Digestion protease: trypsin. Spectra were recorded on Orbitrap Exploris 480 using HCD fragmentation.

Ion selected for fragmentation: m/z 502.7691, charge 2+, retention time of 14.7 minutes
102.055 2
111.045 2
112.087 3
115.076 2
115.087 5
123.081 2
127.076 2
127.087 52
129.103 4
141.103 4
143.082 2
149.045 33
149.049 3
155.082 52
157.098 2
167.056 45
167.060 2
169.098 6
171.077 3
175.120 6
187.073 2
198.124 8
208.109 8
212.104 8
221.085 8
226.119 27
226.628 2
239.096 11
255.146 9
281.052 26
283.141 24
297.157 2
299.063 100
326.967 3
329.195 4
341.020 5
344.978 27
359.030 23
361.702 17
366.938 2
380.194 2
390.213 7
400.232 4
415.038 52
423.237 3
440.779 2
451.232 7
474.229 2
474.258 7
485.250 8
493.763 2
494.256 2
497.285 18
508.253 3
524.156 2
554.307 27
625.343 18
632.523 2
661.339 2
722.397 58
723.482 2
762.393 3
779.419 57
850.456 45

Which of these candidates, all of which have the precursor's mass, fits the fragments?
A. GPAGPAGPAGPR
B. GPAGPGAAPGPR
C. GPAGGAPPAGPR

Which one? A, GPAGPAGPAGPR. In terms of matched b and y ions, the counts are 18 for A, 15 for B and 14 for C.

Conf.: 0.99
Marked peaks: 722.40 -> y8 | 779.42 -> y9 | 127.09 -> a2 | 155.08 -> b2 | 850.46 -> y10 | 554.31 -> y6 | 226.12 -> b3 | 283.14 -> b4 | 625.34 -> y7 | 497.29 -> y5 | 361.70 -> y8^2+ | 255.15 -> y2-17 | 198.12 -> a3 | 208.11 -> b3-18 | 474.26 -> y11^2+ | 451.23 -> b6 | 390.21 -> y9^2+ | 175.12 -> y1 | 169.10 -> int. PA | 329.20 -> y3 | 400.23 -> y4 | 141.10 -> int. PA-28 | 508.25 -> b7 | 762.39 -> y9-17 | 423.24 -> a6 | 112.09 -> immonium R-17 | 493.76 -> precursor-18^2+ | 494.26 -> precursor-17^2+ | 297.16 -> int. AGPA | 380.19 -> b5